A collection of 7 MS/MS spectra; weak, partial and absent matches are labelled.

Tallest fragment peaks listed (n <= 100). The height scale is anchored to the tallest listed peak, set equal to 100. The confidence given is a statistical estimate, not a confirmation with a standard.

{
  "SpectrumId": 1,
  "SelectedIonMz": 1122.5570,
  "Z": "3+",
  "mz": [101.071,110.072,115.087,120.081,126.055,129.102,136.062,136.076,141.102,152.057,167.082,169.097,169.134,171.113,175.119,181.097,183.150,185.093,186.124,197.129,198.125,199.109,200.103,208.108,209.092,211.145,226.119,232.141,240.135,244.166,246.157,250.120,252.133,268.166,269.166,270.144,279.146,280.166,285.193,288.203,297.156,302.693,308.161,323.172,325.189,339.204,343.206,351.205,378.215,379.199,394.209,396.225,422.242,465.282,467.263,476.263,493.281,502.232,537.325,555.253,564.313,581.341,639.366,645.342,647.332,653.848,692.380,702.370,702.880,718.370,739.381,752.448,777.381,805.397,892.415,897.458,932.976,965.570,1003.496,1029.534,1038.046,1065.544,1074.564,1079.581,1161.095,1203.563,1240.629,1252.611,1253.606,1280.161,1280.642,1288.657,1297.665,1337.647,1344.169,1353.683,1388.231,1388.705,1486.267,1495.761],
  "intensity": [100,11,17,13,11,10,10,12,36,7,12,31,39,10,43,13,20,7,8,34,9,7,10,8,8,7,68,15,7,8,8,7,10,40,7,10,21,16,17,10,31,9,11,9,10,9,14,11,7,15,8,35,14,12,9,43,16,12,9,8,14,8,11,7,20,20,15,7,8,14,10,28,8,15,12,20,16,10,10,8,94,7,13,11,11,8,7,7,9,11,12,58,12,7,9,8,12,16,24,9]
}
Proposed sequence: APQPVAQPSAYT(+79.97)PIAGPSYNYFAQAPVRPAR
Confidence in the match: 95%
PTMs: phosphorylation on T12 | Chemical formula: C151H226N41O45P | Observed mass: 3364.649 Da
Peak annotations: 101.071 immonium Q, 120.081 immonium F, 136.076 immonium Y, 141.102 a2, 169.097 b2, 175.119 y1, 226.119 internal AGP, 246.157 y2, 268.166 internal PVA, 279.146 b3-H2O, 297.156 b3, 323.172 internal PQP, 325.189 internal QPV, 339.204 internal PIAG, 343.206 y3, 394.209 b4, 396.225 internal QPVA, 422.242 internal PQPV, 465.282 a5, 493.281 b5, 564.313 b6, 692.380 b7, 897.458 y16++, 932.976 y17++, 965.570 y9, 1029.534 y19-NH3++, 1038.046 y19++, 1161.095 y21-H3PO4++, 1288.657 y24-H3PO4++, 1337.647 y24++, 1486.267 y28-H3PO4++

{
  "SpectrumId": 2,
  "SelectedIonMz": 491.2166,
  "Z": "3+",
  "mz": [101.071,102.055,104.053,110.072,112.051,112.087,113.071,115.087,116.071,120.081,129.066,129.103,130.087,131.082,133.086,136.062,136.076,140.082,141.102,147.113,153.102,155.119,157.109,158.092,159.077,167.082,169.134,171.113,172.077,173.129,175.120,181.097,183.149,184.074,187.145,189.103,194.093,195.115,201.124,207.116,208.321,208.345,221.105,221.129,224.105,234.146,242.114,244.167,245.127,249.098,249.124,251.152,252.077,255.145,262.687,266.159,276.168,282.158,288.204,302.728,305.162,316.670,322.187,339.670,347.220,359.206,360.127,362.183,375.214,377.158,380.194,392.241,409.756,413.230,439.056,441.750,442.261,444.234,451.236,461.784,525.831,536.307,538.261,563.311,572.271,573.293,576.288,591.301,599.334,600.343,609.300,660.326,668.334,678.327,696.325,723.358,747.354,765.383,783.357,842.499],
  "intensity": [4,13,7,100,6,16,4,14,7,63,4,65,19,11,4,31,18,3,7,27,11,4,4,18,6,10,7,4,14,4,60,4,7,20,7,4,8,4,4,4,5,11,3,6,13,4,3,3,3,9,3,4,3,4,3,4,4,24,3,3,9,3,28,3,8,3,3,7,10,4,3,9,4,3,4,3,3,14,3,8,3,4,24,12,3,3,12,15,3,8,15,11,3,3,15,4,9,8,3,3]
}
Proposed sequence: RAFS(+79.97)FSSASEFR
Confidence in the match: 98%
PTMs: phosphorylation on S4 | Chemical formula: C62H91N18O22P | Observed mass: 1470.628 Da
Peak annotations: 102.055 immonium E, 112.087 immonium R-NH3, 120.081 immonium F, 157.109 y1-H2O, 158.092 y1-NH3, 175.120 y1, 305.162 y2-NH3, 322.187 y2, 339.670 b6-H3PO4++, 347.220 a3, 375.214 b3, 444.234 b4-H3PO4, 451.236 y3, 538.261 y4, 591.301 b5-H3PO4, 609.300 y5, 678.327 b6-H3PO4, 696.325 y6, 765.383 b7-H3PO4, 783.357 y7

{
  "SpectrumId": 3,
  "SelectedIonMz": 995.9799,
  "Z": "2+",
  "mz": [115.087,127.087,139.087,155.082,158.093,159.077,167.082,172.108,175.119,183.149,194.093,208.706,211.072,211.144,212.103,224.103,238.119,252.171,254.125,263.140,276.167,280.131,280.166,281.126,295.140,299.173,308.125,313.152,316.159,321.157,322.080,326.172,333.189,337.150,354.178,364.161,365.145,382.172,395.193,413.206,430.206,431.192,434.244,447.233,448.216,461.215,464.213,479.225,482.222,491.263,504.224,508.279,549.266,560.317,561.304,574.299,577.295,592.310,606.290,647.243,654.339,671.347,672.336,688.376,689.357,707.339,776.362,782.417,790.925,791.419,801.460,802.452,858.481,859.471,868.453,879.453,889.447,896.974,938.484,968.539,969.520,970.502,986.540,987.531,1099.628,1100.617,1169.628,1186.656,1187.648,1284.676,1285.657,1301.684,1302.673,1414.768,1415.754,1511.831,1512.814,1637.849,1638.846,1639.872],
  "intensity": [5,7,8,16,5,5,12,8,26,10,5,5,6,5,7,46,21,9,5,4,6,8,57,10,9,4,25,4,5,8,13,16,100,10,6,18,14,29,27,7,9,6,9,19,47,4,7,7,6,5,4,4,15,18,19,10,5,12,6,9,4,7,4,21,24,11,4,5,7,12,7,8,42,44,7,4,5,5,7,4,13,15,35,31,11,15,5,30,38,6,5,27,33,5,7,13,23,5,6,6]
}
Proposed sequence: TGPGS(+79.97)PLDSIQGLQLNGTR
Confidence in the match: 99%
PTMs: phosphorylation on S5 | Chemical formula: C80H136N25O32P | Observed mass: 1989.945 Da
Peak annotations: 158.093 y1-NH3, 159.077 b2, 175.119 y1, 212.103 internal GPG, 238.119 b3-H2O, 276.167 y2, 295.140 b4-H2O, 299.173 internal IQG, 313.152 b4, 316.159 y3-NH3, 322.080 internal PGS(+79.97), 326.172 internal PLD, 333.189 y3, 382.172 b5-H3PO4, 413.206 internal PLDS, 430.206 y4-NH3, 447.233 y4, 479.225 b6-H3PO4, 560.317 y5, 592.310 b7-H3PO4, 647.243 internal PGS(+79.97)PLD, 671.347 y6-NH3, 688.376 y6, 707.339 b8-H3PO4, 790.925 y15-H3PO4++, 801.460 y7, 858.481 y8, 968.539 y9-H2O, 969.520 y9-NH3, 986.540 y9, 1099.628 y10, 1169.628 y11-NH3, 1186.656 y11, 1301.684 y12, 1414.768 y13, 1511.831 y14

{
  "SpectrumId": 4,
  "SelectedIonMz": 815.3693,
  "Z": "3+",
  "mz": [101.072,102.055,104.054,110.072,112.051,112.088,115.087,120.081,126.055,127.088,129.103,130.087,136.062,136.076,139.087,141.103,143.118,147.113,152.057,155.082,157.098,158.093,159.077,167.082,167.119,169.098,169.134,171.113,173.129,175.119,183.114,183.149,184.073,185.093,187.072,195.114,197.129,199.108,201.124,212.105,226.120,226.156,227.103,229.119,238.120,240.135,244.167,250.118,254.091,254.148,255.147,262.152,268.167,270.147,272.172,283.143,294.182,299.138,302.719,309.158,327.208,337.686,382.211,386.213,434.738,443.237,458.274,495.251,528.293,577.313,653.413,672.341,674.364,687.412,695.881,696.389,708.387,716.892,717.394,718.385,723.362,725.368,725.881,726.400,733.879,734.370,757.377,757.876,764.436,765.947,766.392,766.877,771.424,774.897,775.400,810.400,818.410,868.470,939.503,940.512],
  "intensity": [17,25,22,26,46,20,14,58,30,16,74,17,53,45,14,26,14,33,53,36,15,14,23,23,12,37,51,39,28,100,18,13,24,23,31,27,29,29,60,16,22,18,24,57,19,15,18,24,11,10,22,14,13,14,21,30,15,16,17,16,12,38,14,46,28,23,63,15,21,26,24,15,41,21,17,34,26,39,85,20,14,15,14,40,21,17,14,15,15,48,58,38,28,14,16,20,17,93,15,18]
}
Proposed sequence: S(+79.97)PSVNTFSTVSSGGGMPPPPAAYR
Confidence in the match: 45%
Other possibilities: SPS(+79.97)VNTFSTVSSGGGMPPPPAAYR (15%); SPSVNTFSTVS(+79.97)SGGGMPPPPAAYR (10%); SPSVNT(+79.97)FSTVSSGGGMPPPPAAYR (5%)
Too few site-determining ions to place the modification firmly.
Observed mass: 2443.086 Da
Peak annotations (first sequence): 104.054 immonium M, 112.088 immonium R-NH3, 120.081 immonium F, 136.076 immonium Y, 158.093 y1-NH3, 167.082 b2-H3PO4, 175.119 y1, 240.135 internal PAA, 337.686 y6++, 386.213 y7++, 434.738 y8++, 577.313 y5, 674.364 y6, 771.424 y7, 868.470 y8

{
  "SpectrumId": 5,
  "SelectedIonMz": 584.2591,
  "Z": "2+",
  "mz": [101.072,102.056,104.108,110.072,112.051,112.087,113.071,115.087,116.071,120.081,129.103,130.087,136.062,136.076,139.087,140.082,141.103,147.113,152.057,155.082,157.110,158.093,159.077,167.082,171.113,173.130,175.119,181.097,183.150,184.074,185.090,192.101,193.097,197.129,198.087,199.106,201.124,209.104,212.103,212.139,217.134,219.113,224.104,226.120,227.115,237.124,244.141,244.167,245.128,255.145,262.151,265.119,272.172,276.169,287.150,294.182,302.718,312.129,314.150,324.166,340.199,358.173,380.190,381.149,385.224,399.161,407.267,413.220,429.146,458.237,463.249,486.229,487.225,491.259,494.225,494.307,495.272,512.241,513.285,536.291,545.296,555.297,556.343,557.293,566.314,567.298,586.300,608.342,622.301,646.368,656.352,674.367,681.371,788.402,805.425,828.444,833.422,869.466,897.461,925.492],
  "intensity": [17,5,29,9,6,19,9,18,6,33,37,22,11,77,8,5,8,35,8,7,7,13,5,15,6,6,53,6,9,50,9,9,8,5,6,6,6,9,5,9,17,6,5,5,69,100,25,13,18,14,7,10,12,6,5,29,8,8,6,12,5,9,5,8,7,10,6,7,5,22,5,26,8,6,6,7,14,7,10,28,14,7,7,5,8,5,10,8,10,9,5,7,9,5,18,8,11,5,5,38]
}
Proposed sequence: TYS(+79.97)QNSLFK
Confidence in the match: 98%
PTMs: phosphorylation on S3 | Chemical formula: C49H75N12O19P | Observed mass: 1166.504 Da
Peak annotations: 101.072 immonium Q, 120.081 immonium F, 129.103 y1-H2O, 130.087 y1-NH3, 136.076 immonium Y, 147.113 y1, 237.124 a2, 265.119 b2, 276.169 y2-H2O, 294.182 y2, 407.267 y3, 608.342 y5, 805.425 y7-H3PO4

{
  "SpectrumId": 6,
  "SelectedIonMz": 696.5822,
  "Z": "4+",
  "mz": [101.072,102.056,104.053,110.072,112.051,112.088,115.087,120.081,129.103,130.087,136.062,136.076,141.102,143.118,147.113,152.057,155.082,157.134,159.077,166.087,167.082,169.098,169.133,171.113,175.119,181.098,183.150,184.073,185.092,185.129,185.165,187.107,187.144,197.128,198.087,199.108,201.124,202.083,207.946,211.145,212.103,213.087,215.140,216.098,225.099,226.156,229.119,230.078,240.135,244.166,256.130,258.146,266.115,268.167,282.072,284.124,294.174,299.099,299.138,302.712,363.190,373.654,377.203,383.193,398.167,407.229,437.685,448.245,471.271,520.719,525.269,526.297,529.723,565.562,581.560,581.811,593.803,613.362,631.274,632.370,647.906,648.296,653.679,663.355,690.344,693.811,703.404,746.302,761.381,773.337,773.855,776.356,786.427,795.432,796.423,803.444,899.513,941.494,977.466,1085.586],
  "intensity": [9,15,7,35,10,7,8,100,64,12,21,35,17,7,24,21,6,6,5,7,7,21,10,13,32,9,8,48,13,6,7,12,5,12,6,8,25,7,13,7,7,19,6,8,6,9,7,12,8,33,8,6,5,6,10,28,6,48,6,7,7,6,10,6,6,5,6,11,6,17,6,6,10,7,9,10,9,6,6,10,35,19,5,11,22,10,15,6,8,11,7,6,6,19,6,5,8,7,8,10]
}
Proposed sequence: RHS(+79.97)GLDQTTINTM(+15.99)FPDAVAAIATEK
Confidence in the match: 90%
PTMs: phosphorylation on S3 and oxidation on M13 | Chemical formula: C115H188N33O43PS | Observed mass: 2782.300 Da
Peak annotations: 101.072 immonium Q, 102.056 immonium E, 104.053 immonium M, 110.072 immonium H, 112.088 immonium R-NH3, 120.081 immonium F, 129.103 y1-H2O, 130.087 y1-NH3, 147.113 y1, 258.146 y2-H2O, 284.124 internal PDA, 363.190 b3-H3PO4, 373.654 b6++, 377.203 y3, 383.193 internal PDAV, 437.685 b7++, 448.245 y4, 525.269 internal PDAVAA, 529.723 b9-H2O++, 631.274 b5, 632.370 y6, 690.344 y13++, 693.811 b12-H2O++, 703.404 y7, 746.302 b6, 1085.586 y11

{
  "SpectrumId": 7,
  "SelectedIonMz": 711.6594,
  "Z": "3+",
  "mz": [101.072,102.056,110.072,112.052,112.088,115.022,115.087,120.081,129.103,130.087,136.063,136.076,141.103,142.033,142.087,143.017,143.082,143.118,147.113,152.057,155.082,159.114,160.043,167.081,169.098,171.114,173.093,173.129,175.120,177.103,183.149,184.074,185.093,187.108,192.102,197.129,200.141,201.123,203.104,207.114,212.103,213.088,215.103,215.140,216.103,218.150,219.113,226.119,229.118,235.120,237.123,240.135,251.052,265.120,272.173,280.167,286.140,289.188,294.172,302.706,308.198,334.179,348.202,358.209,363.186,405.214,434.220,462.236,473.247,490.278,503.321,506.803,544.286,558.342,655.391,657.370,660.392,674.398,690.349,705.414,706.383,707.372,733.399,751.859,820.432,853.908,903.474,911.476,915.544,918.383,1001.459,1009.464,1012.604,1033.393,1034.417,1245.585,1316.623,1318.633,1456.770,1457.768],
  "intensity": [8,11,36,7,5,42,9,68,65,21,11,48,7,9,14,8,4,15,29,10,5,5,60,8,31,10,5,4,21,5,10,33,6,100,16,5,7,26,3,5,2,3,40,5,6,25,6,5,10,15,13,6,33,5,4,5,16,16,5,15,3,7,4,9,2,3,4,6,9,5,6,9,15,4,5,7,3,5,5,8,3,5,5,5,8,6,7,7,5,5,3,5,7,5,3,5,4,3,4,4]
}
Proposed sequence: HRSKS(+79.97)PS(+79.97)LLM(+15.99)YLAGGRPS
Confidence in the match: 35%
Other possibilities: HRS(+79.97)KS(+79.97)PSLLM(+15.99)YLAGGRPS (35%); HRS(+79.97)KSPS(+79.97)LLM(+15.99)YLAGGRPS (20%)
Too few site-determining ions to place the modification firmly.
Observed mass: 2131.956 Da
Peak annotations (first sequence): 110.072 immonium H, 112.088 immonium R-NH3, 136.076 immonium Y, 185.093 y2-H2O, 203.104 y2, 237.123 y5++, 294.172 b2, 363.186 b3-H2O, 473.247 y5, 544.286 y6, 657.370 y7, 820.432 y8, 903.474 y9-CH4SO

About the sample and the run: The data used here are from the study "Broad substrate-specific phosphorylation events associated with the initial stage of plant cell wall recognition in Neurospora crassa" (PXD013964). The sample comes from Neurospora crassa. The protease here was trypsin. Instrument of acquisition: Q Exactive.